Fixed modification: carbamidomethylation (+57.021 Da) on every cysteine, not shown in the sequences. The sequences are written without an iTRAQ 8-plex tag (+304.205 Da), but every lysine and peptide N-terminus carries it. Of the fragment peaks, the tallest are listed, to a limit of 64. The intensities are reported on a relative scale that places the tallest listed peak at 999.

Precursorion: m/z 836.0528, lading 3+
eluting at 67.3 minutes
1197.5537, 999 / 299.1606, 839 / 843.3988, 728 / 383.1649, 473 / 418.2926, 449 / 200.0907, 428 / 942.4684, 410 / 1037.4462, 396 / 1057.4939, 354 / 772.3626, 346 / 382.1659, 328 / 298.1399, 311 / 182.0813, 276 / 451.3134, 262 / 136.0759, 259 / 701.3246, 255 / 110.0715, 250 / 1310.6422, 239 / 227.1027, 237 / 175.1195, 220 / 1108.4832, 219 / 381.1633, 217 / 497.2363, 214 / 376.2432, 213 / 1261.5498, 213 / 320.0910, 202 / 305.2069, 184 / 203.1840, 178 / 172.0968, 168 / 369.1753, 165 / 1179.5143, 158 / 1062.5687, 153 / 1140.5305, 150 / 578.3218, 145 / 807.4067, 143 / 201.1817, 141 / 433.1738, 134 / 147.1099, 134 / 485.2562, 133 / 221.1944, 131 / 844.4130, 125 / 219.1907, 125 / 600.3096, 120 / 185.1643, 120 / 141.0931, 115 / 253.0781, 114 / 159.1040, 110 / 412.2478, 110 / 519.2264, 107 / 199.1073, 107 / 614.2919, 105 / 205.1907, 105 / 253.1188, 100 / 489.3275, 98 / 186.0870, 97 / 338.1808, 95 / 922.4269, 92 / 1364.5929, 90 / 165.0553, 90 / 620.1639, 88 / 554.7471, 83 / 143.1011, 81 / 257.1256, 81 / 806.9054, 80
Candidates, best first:
1. LCGGDDDAAGQFFPEAAQVAY (confident)
Modifications: only the fixed ones | Formula: C103[13C]7H160N27[15N]O37S | Monoisotopic mass: 2505.1425 Da | Precursor error: -2.4 ppm | Matched intensity: 17% | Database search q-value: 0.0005 | Observed mass: 2505.137 Da | Specificity: one end was not made by the enzyme | Stretches of unproven order: G3-D5, G10-Q11, F12-V19
Ions assigned:
1197.5537, 999 ? / 299.1606, 839 ? / 843.3988, 728 ? / 383.1649, 473 ? / 418.2926, 449 b1 / 200.0907, 428 ? / 942.4684, 410 ? / 1037.4462, 396 b7 / 1057.4939, 354 ? / 772.3626, 346 ? / 382.1659, 328 ? / 298.1399, 311 ? / 182.0813, 276 y1 / 451.3134, 262 ? / 136.0759, 259 imm. Y / 701.3246, 255 ? / 110.0715, 250 ? / 1310.6422, 239 ? / 227.1027, 237 ? / 175.1195, 220 ? / 1108.4832, 219 b8 / 381.1633, 217 ? / 497.2363, 214 ? / 376.2432, 213 ? / 1261.5498, 213 ? / 320.0910, 202 ? / 305.2069, 184 ? / 203.1840, 178 ? / 172.0968, 168 ? / 369.1753, 165 ? / 1179.5143, 158 b9 / 1062.5687, 153 ? / 1140.5305, 150 ? / 578.3218, 145 b2 / 807.4067, 143 b5 / 201.1817, 141 ? / 433.1738, 134 ? / 147.1099, 134 ? / 485.2562, 133 ? / 221.1944, 131 ? / 844.4130, 125 ? / 219.1907, 125 ? / 600.3096, 120 ? / 185.1643, 120 ? / 141.0931, 115 ? / 253.0781, 114 ? / 159.1040, 110 ? / 412.2478, 110 ? / 519.2264, 107 ? / 199.1073, 107 ? / 614.2919, 105 ? / 205.1907, 105 ? / 253.1188, 100 y2 / 489.3275, 98 ? / 186.0870, 97 ? / 338.1808, 95 ? / 922.4269, 92 b6 / 1364.5929, 90 b11 / 165.0553, 90 ? / 620.1639, 88 ? / 554.7471, 83 ? / 143.1011, 81 ? / 257.1256, 81 ? / 806.9054, 80 ?

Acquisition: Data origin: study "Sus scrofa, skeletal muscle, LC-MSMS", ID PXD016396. The specimen is from Sus scrofa domesticus. Experimental condition: run type: fraction series; strain: Duroc x Landrace x Large White crossbred; material: longissimus dorsi skeletal muscle; multiplexed diets: control (1.31% lysine), lysine deficiency (0.83% lysine), lysine rescue, pooled reference; fraction: 10. Peptides were produced with trypsin as the protease. Instrument: Orbitrap Fusion; fragmentation: HCD.